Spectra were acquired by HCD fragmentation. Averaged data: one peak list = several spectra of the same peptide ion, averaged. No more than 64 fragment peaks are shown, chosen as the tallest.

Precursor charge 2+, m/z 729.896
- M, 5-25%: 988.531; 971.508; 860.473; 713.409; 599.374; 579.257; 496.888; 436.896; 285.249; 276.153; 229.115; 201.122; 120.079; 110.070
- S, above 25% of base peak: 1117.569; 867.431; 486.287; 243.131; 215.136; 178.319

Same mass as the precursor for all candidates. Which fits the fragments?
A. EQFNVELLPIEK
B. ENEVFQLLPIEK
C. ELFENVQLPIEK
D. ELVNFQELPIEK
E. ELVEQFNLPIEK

E, ELVEQFNLPIEK. Count the b and y ions that match: 3 for A, 3 for B, 4 for C, 5 for D and 8 for E.

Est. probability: 0.99
Ions assigned: 276.153 is y2+, 486.287 is y4+, 599.374 is y5+, 713.409 is y6+, 860.473 is y7+, 988.531 is y8+, 1117.569 is y9+, 243.131 is b2+, 971.508 is y8-NH3+, 215.136 is a2+, 201.122 is VE-CO internal, 229.115 is VE internal, 120.079 is Imm-F